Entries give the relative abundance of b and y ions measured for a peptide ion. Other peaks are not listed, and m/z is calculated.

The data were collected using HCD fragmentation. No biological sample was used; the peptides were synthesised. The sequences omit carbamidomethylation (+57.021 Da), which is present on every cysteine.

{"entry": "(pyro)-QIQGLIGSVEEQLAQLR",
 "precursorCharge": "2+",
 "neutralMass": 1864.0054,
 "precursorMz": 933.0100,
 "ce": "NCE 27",
 "peaks": {"175.12": [1400, "y1+"], "288.20": [1600, "y2+"], "353.18": [1700, "b3+"], "410.20": [10000, "b4+"], "416.26": [1801, "y3+"], "487.30": [1801, "y4+"], "523.29": [7002, "b5+"], "600.38": [800, "y5+"], "636.37": [2200, "b6+"], "671.87": [200, "y12++"], "693.39": [900, "b7+"], "728.44": [700, "y6+"], "857.48": [700, "y7+"], "877.49": [200, "y16++"], "986.53": [2000, "y8+"], "1085.59": [700, "y9+"], "1172.63": [800, "y10+"], "1229.65": [5098, "y11+"], "1342.73": [1300, "y12+"]}}

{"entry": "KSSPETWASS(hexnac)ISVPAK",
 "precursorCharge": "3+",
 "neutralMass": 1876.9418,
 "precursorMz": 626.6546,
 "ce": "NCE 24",
 "peaks": {"147.11": [900, "y1+"], "216.13": [200, "b2+"], "303.17": [1000, "b3+"], "315.20": [10000, "y3+"], "408.70": [1000, "b7++"], "414.27": [1100, "y4+"], "444.22": [1700, "b8++"], "487.73": [800, "b9++"], "501.30": [4600, "y5+"], "529.26": [900, "b5+"], "614.39": [1600, "y6+"], "630.31": [1500, "b6+"], "816.39": [2200, "b7+"], "887.43": [1801, "b8+"], "974.46": [300, "b9+"]}}

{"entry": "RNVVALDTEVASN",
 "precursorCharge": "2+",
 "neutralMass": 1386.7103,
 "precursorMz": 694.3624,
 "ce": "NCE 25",
 "peaks": {"133.06": [5200, "y1+"], "220.09": [10000, "y2+"], "291.13": [5000, "y3+"], "327.21": [100, "b6++"], "370.22": [600, "b3+"], "384.72": [200, "b7++"], "390.20": [1500, "y4+"], "435.25": [1000, "b8++"], "469.29": [2300, "b4+"], "499.77": [5601, "b9++"], "519.24": [200, "y5+"], "540.33": [1899, "b5+"], "549.30": [8101, "b10++"], "584.82": [4199, "b11++"], "620.29": [300, "y6+"], "628.34": [1801, "b12++"], "653.41": [3101, "b6+"], "735.32": [300, "y7+"], "768.44": [1801, "b7+"], "848.40": [200, "y8+"], "869.48": [900, "b8+"], "919.44": [300, "y9+"], "998.53": [7002, "b9+"], "1097.59": [5801, "b10+"], "1168.63": [5601, "b11+"], "1255.66": [900, "b12+"]}}

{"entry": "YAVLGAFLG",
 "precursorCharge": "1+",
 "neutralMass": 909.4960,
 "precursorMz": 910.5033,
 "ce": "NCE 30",
 "peaks": {"189.12": [400, "y2+"], "235.11": [500, "b2+"], "334.18": [3201, "b3+"], "336.19": [300, "y3+"], "447.26": [1500, "b4+"], "464.25": [500, "y5+"], "504.28": [1300, "b5+"], "575.32": [6099, "b6+"], "577.33": [2800, "y6+"], "676.40": [1100, "y7+"], "722.39": [10000, "b7+"], "835.47": [5200, "b8+"]}}

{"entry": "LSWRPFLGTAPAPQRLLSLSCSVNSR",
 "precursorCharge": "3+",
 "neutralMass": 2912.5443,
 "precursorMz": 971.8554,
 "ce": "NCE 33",
 "peaks": {"159.09": [3845, "imm W"], "175.12": [3845, "y1+"], "201.12": [769, "b2+"], "543.30": [4614, "b4+"], "808.93": [1538, "y14++"], "809.36": [1538, "y7+"], "839.96": [1538, "b15++"], "892.98": [2307, "y16++"], "922.44": [1538, "y8+"], "928.49": [1538, "y17++"], "957.53": [3076, "b8+"], "1007.53": [3076, "y19++"], "1009.47": [3076, "y9+"], "1058.58": [769, "b9+"], "1064.07": [1538, "y20++"], "1122.56": [2307, "y10+"], "1129.62": [3076, "b10+"], "1137.60": [769, "y21++"], "1186.13": [10000, "y22++"], "1235.64": [2307, "y11+"], "1297.71": [2307, "b12+"]}}

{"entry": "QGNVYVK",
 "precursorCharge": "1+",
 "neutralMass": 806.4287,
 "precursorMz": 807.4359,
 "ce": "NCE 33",
 "peaks": {"147.11": [3333, "y1+"], "186.09": [3789, "b2+"], "246.18": [2727, "y2+"], "300.13": [10000, "b3+"], "399.20": [7578, "b4+"], "409.24": [8335, "y3+"], "508.31": [2122, "y4+"], "562.26": [3635, "b5+"], "661.33": [1970, "b6+"]}}

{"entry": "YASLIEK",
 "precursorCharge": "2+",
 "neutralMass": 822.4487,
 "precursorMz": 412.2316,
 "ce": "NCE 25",
 "peaks": {"147.11": [600, "y1+"], "235.11": [2800, "b2+"], "276.16": [1400, "y2+"], "322.14": [300, "b3+"], "389.24": [1100, "y3+"], "502.32": [700, "y4+"], "589.36": [10000, "y5+"], "660.39": [6602, "y6+"]}}

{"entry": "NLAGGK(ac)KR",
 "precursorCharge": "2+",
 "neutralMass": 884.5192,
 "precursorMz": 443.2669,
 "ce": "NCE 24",
 "peaks": {"175.12": [200, "y1+"], "228.13": [4800, "b2+"], "294.18": [200, "y5++"], "299.17": [1801, "b3+"], "329.70": [5698, "y6++"], "386.25": [1801, "y7++"], "473.32": [100, "y3+"], "530.34": [600, "y4+"], "587.36": [5898, "y5+"], "658.40": [10000, "y6+"]}}

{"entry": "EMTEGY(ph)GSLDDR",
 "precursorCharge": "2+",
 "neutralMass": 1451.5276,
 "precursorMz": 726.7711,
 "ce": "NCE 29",
 "peaks": {"175.12": [2500, "y1+"], "290.15": [2800, "y2+"], "405.17": [900, "y3+"], "546.21": [800, "y9++"], "596.73": [900, "y10++"], "605.29": [800, "y5+"], "662.31": [4299, "y6+"], "905.34": [1300, "y7+"], "962.36": [10000, "y8+"], "1091.40": [2400, "y9+"], "1192.45": [3899, "y10+"]}}

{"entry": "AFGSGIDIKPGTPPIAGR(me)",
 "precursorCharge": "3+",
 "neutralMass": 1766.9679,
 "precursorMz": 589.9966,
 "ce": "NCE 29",
 "peaks": {"189.13": [100, "y1+"], "219.11": [2000, "b2+"], "264.17": [400, "y5++"], "276.13": [600, "b3+"], "312.70": [2800, "y6++"], "363.17": [300, "b4+"], "440.26": [600, "y9++"], "504.30": [1200, "y10++"], "527.33": [1500, "y5+"], "560.85": [1000, "y11++"], "618.36": [1300, "y12++"], "624.38": [1500, "y6+"], "648.30": [200, "b7+"], "674.90": [500, "y13++"], "703.41": [2100, "y14++"], "725.43": [100, "y7+"], "746.93": [1700, "y15++"], "761.38": [100, "b8+"], "775.44": [10000, "y16++"], "782.45": [400, "y8+"], "848.97": [300, "y17++"], "879.50": [6699, "y9+"], "1007.60": [700, "y10+"], "1144.60": [300, "b12+"]}}

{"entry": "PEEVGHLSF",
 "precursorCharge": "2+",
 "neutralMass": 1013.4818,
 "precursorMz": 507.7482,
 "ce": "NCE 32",
 "peaks": {"166.09": [6499, "y1+"], "227.10": [5498, "b2+"], "253.12": [4399, "y2+"], "325.15": [10000, "b6++"], "356.15": [2200, "b3+"], "381.69": [2400, "b7++"], "425.21": [2200, "b8++"], "455.21": [800, "b4+"], "512.24": [1700, "b5+"], "560.28": [1300, "y5+"], "649.29": [7798, "b6+"], "659.35": [1300, "y6+"], "762.38": [900, "b7+"], "788.39": [2000, "y7+"], "917.44": [2500, "y8+"]}}

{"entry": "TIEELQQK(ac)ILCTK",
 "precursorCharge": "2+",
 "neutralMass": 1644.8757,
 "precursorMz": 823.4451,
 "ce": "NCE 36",
 "peaks": {"147.11": [1600, "y1+"], "215.14": [9199, "b2+"], "248.16": [4600, "y2+"], "344.18": [3999, "b3+"], "408.19": [10000, "y3+"], "473.22": [3101, "b4+"], "521.28": [9399, "y4+"], "586.31": [800, "b5+"], "634.36": [5098, "y5+"], "714.37": [200, "b6+"], "804.46": [4399, "y6+"], "842.43": [100, "b7+"], "932.52": [2700, "y7+"], "1012.53": [500, "b8+"], "1060.58": [2300, "y8+"], "1173.67": [1600, "y9+"], "1302.71": [1100, "y10+"], "1431.75": [1300, "y11+"]}}

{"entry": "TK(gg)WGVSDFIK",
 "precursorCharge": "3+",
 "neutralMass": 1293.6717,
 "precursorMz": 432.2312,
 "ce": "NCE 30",
 "peaks": {"147.11": [2600, "y1+"], "204.14": [100, "y3++"], "260.20": [1801, "y2+"], "265.64": [400, "b3++"], "294.15": [300, "b4++"], "305.17": [500, "y5++"], "344.19": [1100, "b2+"], "383.21": [100, "y7++"], "407.27": [2600, "y3+"], "522.29": [1899, "y4+"], "530.27": [900, "b3+"], "587.29": [2800, "b4+"], "609.32": [10000, "y5+"], "686.36": [600, "b5+"], "708.39": [1100, "y6+"], "765.41": [3601, "y7+"], "951.49": [1100, "y8+"]}}